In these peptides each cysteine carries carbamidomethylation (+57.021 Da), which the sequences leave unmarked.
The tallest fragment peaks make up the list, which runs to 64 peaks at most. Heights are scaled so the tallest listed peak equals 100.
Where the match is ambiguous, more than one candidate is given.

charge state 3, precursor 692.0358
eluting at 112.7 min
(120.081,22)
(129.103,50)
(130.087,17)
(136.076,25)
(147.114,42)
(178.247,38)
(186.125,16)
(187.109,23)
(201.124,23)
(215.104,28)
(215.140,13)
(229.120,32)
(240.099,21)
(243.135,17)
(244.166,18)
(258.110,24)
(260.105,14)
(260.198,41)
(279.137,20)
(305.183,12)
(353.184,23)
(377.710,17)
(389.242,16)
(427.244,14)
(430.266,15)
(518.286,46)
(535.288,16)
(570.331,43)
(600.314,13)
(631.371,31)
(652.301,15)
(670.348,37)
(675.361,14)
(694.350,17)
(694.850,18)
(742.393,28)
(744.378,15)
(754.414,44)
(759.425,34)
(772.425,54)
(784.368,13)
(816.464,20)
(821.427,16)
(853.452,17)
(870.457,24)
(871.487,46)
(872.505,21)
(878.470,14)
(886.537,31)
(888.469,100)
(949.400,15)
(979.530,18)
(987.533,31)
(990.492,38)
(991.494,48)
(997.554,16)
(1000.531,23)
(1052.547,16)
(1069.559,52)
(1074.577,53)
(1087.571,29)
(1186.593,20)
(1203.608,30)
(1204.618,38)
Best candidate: KSGPTVTTVESVEQLEELK, 99%
PTMs: none
Theoretical neutral mass: 2073.0841 Da
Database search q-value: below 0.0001
Protein match: Protein disulfide-isomerase 1 (pdi-1, Q17967)
Protein positions: 128-146
Order not fixed by the main ion series: K1-V6
Fragment matches: 147.114 (y_1+); 260.198 (y_2+); 389.242 (y_3+); 518.286 (y_4+); 631.371 (y_5+); 759.425 (y_6+); 888.469 (y_7+); 987.533 (y_8+); 1074.577 (y_9+); 1203.608 (y_10+); 570.331 (b_6+); 772.425 (b_8+); 871.487 (b_9+); 1000.531 (b_10+); 1087.571 (b_11+); 129.103 (y_1-H2O+); 130.087 (y_1-NH3+); 742.393 (y_6-NH3+); 870.457 (y_7-H2O+); 1186.593 (y_10-NH3+); 744.378 (y_13-NH3++); 353.184 (b_4-NH3+); 754.414 (b_8-H2O+); 377.710 (b_8-H2O++); 427.244 (b_9-H2O++); 1069.559 (b_11-H2O+); 535.288 (b_11-H2O++); 187.109 (int. SV); 201.124 (int. TV); 215.140 (int. LE-CO); 229.120 (int. VE); 240.099 (int. EQ-H2O); 243.135 (int. LE); 258.110 (int. EQ); 1204.618 (y_10+ isotope)

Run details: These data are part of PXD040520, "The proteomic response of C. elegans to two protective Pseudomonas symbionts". The sample was sourced from Caenorhabditis elegans. Sample conditions: material: whole body; genotype: wild type; treatment: Pseudomonas lurida MYb11; time: 12 h post L4 (young adult); medium: peptone-free medium plates. Proteins were proteolysed with trypsin. Spectra from Orbitrap Fusion Lumos, fragmentation method HCD.